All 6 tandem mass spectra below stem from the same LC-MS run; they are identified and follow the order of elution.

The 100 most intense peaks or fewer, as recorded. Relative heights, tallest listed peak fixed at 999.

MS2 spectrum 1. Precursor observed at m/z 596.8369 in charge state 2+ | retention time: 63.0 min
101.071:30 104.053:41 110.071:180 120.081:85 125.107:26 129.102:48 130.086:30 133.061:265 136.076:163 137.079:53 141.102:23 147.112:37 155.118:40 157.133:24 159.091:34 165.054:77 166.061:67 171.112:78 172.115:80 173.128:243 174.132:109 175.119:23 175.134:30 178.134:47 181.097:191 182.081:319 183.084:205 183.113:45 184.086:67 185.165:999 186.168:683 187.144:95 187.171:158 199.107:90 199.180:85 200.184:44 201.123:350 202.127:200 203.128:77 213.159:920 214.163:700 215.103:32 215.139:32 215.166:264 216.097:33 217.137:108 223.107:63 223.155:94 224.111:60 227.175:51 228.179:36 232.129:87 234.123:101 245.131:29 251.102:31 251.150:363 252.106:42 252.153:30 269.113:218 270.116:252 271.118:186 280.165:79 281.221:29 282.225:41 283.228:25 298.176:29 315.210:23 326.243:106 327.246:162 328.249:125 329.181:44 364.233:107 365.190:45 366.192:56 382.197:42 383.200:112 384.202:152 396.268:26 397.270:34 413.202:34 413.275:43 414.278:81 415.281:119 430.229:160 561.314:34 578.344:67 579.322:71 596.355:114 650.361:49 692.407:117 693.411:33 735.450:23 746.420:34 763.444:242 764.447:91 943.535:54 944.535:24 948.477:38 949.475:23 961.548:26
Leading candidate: LHITNLAPTVN (confidence 0.99)
From protein: Bm5116 (Bm1_29220, A0A0K0JHL4)
Peak identities: y1 at 133.061; y2 at 232.129; y4 at 430.229; b2 at 251.150; b3 at 364.233; b5 at 579.322; b6 at 692.407; b7 at 763.444; b9 at 961.548; y2-NH3 at 215.103; y4-NH3 at 413.202; b5-H2O at 561.314; b7-NH3 at 746.420; b9-H2O at 943.535; a2 at 223.155; a7 at 735.450; int. PTV-H2O at 280.165; int. PTV at 298.176; int. ITN at 329.181; immonium H at 110.071; b2 isotope at 252.153; b6 isotope at 693.411; b7 isotope at 764.447; b9-H2O isotope at 944.535

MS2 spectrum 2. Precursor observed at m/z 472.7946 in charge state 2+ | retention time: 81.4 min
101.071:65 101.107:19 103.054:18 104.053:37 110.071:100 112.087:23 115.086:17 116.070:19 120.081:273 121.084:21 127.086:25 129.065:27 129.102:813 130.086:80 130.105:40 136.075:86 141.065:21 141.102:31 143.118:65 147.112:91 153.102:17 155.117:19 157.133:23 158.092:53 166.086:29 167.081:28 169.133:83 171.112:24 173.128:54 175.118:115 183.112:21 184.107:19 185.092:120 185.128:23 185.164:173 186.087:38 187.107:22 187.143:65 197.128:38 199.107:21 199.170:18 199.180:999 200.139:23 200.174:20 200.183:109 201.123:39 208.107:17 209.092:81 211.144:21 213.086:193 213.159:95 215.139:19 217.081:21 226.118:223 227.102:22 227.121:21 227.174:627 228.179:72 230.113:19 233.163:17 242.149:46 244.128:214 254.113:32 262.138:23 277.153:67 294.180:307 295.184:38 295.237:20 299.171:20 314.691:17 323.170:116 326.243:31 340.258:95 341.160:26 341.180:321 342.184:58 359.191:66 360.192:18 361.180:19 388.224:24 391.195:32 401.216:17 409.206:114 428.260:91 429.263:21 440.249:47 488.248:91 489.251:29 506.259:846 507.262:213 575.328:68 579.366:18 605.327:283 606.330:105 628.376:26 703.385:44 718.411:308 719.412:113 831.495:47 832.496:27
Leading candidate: LLIVPDKF (confidence 0.99)
From protein: ATP synthase subunit b (Bma-asb-1, A0A0H5S422)
Peak identities: y1 at 166.086; y2 at 294.180; y3 at 409.206; y4 at 506.259; y5 at 605.327; y6 at 718.411; y7 at 831.495; b2 at 227.174; b3 at 340.258; y2-NH3 at 277.153; y3-H2O at 391.195; y4-H2O at 488.248; a2 at 199.180; int. VP-CO at 169.133; int. PD-CO at 185.092; int. IV-CO at 185.164; int. VP at 197.128; int. PD at 213.086; int. IV at 213.159; int. DK at 244.128; int. LIV at 326.243; int. PDK at 341.180; int. VPDK at 440.249; immonium K at 101.107; immonium F at 120.081; immonium F isotope at 121.084; a2 isotope at 200.183; b2 isotope at 228.179; y2 isotope at 295.184; int. PDK isotope at 342.184; y4-H2O isotope at 489.251; y4 isotope at 507.262; y5 isotope at 606.330; y6 isotope at 719.412; y7 isotope at 832.496

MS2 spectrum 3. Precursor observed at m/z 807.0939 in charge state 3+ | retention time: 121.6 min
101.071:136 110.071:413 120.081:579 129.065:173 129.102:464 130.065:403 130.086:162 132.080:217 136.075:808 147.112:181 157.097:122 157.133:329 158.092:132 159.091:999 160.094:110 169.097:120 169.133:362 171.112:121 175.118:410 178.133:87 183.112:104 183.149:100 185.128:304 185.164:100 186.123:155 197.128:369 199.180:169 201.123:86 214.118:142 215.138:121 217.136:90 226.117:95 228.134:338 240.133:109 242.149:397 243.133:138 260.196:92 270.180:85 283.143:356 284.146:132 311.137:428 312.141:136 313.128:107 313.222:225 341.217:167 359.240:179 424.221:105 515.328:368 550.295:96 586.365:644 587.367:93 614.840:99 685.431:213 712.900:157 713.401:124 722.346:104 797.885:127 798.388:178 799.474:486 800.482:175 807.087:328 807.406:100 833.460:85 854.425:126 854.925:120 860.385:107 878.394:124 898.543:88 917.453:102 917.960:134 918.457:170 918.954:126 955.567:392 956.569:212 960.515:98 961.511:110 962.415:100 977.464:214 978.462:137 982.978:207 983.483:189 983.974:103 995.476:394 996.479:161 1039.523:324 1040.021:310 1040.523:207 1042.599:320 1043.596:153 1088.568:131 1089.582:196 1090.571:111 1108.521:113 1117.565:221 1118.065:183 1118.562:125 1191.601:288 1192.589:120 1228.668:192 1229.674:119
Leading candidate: IIGEHGDSSVPVWSGVNVAGVALR (confidence 0.99)
From protein: L-lactate dehydrogenase (Bma-ldh-1, A0A0I9N7Y1)
Peak identities: y1 at 175.118; y3 at 359.240; y5 at 515.328; y6 at 586.365; y7 at 685.431; y8 at 799.474; y9 at 898.543; y10 at 955.567; y11 at 1042.599; y12 at 1228.668; y12^2+ at 614.840; y14^2+ at 712.900; b5 at 550.295; b7 at 722.346; b10 at 995.476; b12 at 1191.601; b18^2+ at 917.453; y1-NH3 at 158.092; b9-H2O at 878.394; b10-H2O at 977.464; a2 at 199.180; int. VAG at 228.134; int. GVAL at 341.217; immonium H at 110.071; immonium W at 159.091; immonium W isotope at 160.094; y6 isotope at 587.367; y14^2+ isotope at 713.401; y8 isotope at 800.482; b18^2+ isotope at 917.960; b18^2+ 2nd isotope at 918.457; b18^2+ 3rd isotope at 918.954; y10 isotope at 956.569; b10-H2O isotope at 978.462; b10 isotope at 996.479; y11 isotope at 1043.596; y12 isotope at 1229.674

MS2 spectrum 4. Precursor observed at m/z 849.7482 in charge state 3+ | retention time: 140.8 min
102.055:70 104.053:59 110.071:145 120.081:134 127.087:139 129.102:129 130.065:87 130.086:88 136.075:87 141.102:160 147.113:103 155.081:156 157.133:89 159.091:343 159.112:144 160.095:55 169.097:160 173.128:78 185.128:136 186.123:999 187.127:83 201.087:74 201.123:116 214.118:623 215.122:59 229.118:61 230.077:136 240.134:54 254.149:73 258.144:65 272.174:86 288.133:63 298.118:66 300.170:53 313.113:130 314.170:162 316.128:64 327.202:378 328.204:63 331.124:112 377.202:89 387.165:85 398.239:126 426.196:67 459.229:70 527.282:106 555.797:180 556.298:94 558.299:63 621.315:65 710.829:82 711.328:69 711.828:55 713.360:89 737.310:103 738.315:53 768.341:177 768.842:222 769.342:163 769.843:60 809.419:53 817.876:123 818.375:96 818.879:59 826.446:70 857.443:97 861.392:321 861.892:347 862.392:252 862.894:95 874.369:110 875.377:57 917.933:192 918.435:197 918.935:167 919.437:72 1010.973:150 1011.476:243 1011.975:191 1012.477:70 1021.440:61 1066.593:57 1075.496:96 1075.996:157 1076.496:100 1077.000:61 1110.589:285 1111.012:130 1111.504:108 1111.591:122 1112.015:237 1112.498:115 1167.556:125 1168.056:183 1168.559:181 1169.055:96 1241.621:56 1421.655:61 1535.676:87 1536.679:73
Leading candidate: NVLAEWLSVN(+0.98)GLTQFHC(+57.02)AETEK (confidence 0.99)
From protein: 2,3-bisphosphoglycerate-independent phosphoglycerate mutase (ipgm-1, Q4VWF8)
Peak identities: y1 at 147.113; y3 at 377.202; y6 at 737.310; y7 at 874.369; y8 at 1021.440; y12^2+ at 710.829; y13 at 1535.676; y13^2+ at 768.341; y14^2+ at 817.876; y15^2+ at 861.392; y16^2+ at 917.933; y17^2+ at 1010.973; y18^2+ at 1075.496; y19^2+ at 1111.012; y20^2+ at 1167.556; b2 at 214.118; b3 at 327.202; b4 at 398.239; b5 at 527.282; b6 at 713.360; b7 at 826.446; y1-H2O at 129.102; y1-NH3 at 130.086; y2-H2O at 258.144; b7-NH3 at 809.419; a2 at 186.123; int. LA-CO at 157.133; int. LS-CO at 173.128; int. LA at 185.128; int. AE at 201.087; int. LS at 201.123; int. WL-CO at 272.174; int. EW-CO at 288.133; int. EW-H2O at 298.118; int. WL at 300.170; int. LAE at 314.170; int. EW at 316.128; int. AEW at 387.165; immonium E at 102.055; immonium H at 110.071; immonium F at 120.081; immonium W at 159.091; immonium W isotope at 160.095; a2 isotope at 187.127; b2 isotope at 215.122; b3 isotope at 328.204; y12^2+ isotope at 711.328; y12^2+ 2nd isotope at 711.828; y6 isotope at 738.315; y13^2+ isotope at 768.842; y13^2+ 2nd isotope at 769.342; y13^2+ 3rd isotope at 769.843; y14^2+ isotope at 818.375; y14^2+ 2nd isotope at 818.879; y15^2+ isotope at 861.892; y15^2+ 2nd isotope at 862.392; y15^2+ 3rd isotope at 862.894; y7 isotope at 875.377; y16^2+ isotope at 918.435; y16^2+ 2nd isotope at 918.935; y16^2+ 3rd isotope at 919.437; y17^2+ isotope at 1011.476; y17^2+ 2nd isotope at 1011.975; y17^2+ 3rd isotope at 1012.477; y18^2+ isotope at 1075.996; y18^2+ 2nd isotope at 1076.496; y18^2+ 3rd isotope at 1077.000; y19^2+ isotope at 1111.504; y19^2+ 2nd isotope at 1112.015; y20^2+ isotope at 1168.056; y20^2+ 2nd isotope at 1168.559; y20^2+ 3rd isotope at 1169.055; y13 isotope at 1536.679

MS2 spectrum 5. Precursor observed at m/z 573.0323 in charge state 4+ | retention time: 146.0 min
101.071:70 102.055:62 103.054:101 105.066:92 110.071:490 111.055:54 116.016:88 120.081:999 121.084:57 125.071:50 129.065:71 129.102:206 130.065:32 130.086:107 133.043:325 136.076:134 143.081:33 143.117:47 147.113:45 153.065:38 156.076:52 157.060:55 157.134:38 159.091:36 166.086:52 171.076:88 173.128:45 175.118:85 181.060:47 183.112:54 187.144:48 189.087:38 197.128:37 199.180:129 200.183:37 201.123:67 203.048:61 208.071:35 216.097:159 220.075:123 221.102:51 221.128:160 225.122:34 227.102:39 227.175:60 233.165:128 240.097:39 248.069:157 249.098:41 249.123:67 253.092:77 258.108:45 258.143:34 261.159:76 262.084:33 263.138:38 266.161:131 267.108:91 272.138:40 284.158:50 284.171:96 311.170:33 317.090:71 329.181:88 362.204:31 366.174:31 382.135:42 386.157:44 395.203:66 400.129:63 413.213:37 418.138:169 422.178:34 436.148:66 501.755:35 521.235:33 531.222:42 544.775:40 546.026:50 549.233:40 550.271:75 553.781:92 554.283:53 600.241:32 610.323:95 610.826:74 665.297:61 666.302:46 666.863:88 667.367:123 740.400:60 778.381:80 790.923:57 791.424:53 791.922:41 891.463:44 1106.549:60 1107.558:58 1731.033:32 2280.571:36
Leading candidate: C(+57.02)SSTIC(+57.02)TFLISQLLDHEHK (confidence 0.99)
Peak identities: y1 at 147.113; y2 at 284.171; y3 at 413.213; y4 at 550.271; y5 at 665.297; y6 at 778.381; y7 at 891.463; y9 at 1106.549; y9^2+ at 553.781; y10^2+ at 610.323; y11^2+ at 666.863; y12^2+ at 740.400; y13^2+ at 790.923; b2 at 248.069; b4 at 436.148; b5 at 549.233; y1-H2O at 129.102; y1-NH3 at 130.086; y2-H2O at 266.161; y3-H2O at 395.203; y8-NH3^2+ at 501.755; y9-H2O^2+ at 544.775; b3-H2O at 317.090; b4-H2O at 418.138; b5-H2O at 531.222; a1 at 133.043; a2 at 220.075; a5 at 521.235; int. ST-H2O at 171.076; int. IS-CO at 173.128; int. IS-H2O at 183.112; int. ST at 189.087; int. LI-CO at 199.180; int. IS at 201.123; int. SQ at 216.097; int. TF-CO at 221.128; int. LI at 227.175; int. FL-CO at 233.165; int. HE-H2O at 249.098; int. TF at 249.123; int. DH at 253.092; int. FL at 261.159; int. C(+57.02)T at 262.084; int. HE at 267.108; int. ISQ-H2O at 311.170; int. ISQ at 329.181; int. TFL at 362.204; int. LDH at 366.174; int. DHE at 382.135; immonium Q at 101.071; immonium E at 102.055; immonium H at 110.071; immonium F at 120.081; immonium F isotope at 121.084; int. LI-CO isotope at 200.183; y9^2+ isotope at 554.283; y10^2+ isotope at 610.826; y5 isotope at 666.302; y11^2+ isotope at 667.367; y13^2+ isotope at 791.424; y13^2+ 2nd isotope at 791.922; y9 isotope at 1107.558

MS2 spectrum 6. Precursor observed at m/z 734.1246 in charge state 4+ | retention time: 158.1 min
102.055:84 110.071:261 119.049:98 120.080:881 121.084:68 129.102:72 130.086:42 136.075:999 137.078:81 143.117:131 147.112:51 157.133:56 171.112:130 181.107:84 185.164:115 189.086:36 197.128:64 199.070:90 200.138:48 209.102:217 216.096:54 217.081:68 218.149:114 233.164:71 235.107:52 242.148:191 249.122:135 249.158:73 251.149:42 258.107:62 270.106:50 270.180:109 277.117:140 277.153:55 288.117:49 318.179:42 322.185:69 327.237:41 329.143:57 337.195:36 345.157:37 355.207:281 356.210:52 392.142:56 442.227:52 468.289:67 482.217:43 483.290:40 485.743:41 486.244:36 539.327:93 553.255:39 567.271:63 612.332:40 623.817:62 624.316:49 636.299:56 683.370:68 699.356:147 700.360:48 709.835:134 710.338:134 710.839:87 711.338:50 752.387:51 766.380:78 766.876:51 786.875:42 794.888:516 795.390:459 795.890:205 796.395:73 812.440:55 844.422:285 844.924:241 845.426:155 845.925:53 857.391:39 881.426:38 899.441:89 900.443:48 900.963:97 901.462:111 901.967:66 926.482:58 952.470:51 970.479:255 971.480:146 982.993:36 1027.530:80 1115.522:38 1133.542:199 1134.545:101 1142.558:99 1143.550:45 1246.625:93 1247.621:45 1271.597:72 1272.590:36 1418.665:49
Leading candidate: IGALQEASEAYLVGLFEDTNLC(+57.02)AIHAK (confidence 0.99)
From protein: Bm4536 (Bm4536, A0A0H5S6P0)
Peak identities: y1 at 147.112; y2 at 218.149; y3 at 355.207; y4 at 468.289; y5 at 539.327; y6 at 699.356; y7 at 812.440; y8 at 926.482; y9 at 1027.530; y10 at 1142.558; y11 at 1271.597; y11^2+ at 636.299; y12 at 1418.665; y12^2+ at 709.835; y13^2+ at 766.380; y14^2+ at 794.888; y15^2+ at 844.422; y16^2+ at 900.963; b2 at 171.112; b3 at 242.148; b5 at 483.290; b6 at 612.332; b7 at 683.370; b9 at 899.441; b10 at 970.479; b11 at 1133.542; b12 at 1246.625; y1-H2O at 129.102; y1-NH3 at 130.086; y2-H2O at 200.138; y3-H2O at 337.195; b8-H2O at 752.387; b9-H2O at 881.426; b10-H2O at 952.470; b11-H2O at 1115.522; a2 at 143.117; int. HA-CO at 181.107; int. SE-CO at 189.086; int. SE-H2O at 199.070; int. HA at 209.102; int. TN at 216.096; int. SE at 217.081; int. AY at 235.107; int. FE-CO at 249.122; int. YL-CO at 249.158; int. IH at 251.149; int. QE at 258.107; int. EAS-H2O at 270.106; int. LVG at 270.180; int. FE at 277.117; int. YL at 277.153; int. EAS at 288.117; int. GLF at 318.179; int. AIH at 322.185; int. QEA at 329.143; int. LC(+57.02)A at 345.157; int. FED at 392.142; int. ALQE at 442.227; int. C(+57.02)AIH at 482.217; immonium E at 102.055; immonium H at 110.071; immonium F at 120.080; immonium Y at 136.075; immonium F isotope at 121.084; immonium Y isotope at 137.078; y3 isotope at 356.210; y6 isotope at 700.360; y12^2+ isotope at 710.338; y12^2+ 2nd isotope at 710.839; y12^2+ 3rd isotope at 711.338; y13^2+ isotope at 766.876; y14^2+ isotope at 795.390; y14^2+ 2nd isotope at 795.890; y14^2+ 3rd isotope at 796.395; y15^2+ isotope at 844.924; y15^2+ 2nd isotope at 845.426; y15^2+ 3rd isotope at 845.925; b9 isotope at 900.443; y16^2+ isotope at 901.462; y16^2+ 2nd isotope at 901.967; b10 isotope at 971.480; b11 isotope at 1134.545; b12 isotope at 1247.621; y11 isotope at 1272.590

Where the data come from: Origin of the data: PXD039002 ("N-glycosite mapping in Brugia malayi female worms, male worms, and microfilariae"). The sample originates from Brugia malayi. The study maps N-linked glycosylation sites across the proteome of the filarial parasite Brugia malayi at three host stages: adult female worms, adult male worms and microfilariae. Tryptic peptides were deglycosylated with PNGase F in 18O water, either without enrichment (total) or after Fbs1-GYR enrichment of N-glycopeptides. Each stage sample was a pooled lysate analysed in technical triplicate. Experimental condition: material: microfilariae; time: microfilariae; treatment: PNGase F deglycosylation in 18O water; extract: total tryptic peptides (no enrichment). Protease: trypsin. Spectra were recorded on Q Exactive using HCD fragmentation.